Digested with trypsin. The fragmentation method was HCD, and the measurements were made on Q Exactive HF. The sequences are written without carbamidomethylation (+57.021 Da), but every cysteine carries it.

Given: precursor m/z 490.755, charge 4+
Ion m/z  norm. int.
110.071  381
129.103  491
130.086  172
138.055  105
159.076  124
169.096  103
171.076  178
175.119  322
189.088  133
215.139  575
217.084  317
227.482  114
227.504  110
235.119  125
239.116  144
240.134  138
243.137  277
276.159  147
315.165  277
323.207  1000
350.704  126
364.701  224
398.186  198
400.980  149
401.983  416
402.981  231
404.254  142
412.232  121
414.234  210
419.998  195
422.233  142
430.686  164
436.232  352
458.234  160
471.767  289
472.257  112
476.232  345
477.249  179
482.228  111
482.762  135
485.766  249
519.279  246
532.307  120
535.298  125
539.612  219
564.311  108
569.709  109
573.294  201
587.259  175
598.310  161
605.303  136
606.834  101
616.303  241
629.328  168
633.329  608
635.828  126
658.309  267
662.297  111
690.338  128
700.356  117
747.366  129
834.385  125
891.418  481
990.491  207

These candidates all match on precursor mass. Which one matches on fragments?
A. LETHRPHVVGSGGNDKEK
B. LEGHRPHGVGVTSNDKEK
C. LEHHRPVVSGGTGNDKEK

Answer: A, LETHRPHVVGSGGNDKEK.

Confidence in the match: 99%
Peak assignments:
ion	m/z
y2	276.159
y3	404.254
y4	519.279
y5	633.329
y6	690.338
y7	747.366
y8	834.385
y9	891.418
y10	990.491
y15+++	539.612
y16+++	573.294
y17+++	616.303
b2	243.137
b7++	436.232
b8++	485.766
b9++	535.298
b12++	635.828
b17+++	605.303
y1-H2O	129.103
y1-NH3	130.086
b8-NH3++	477.249
b11-H2O++	598.310
a2	215.139
internal PH	235.119
internal TH	239.116
immonium H	110.071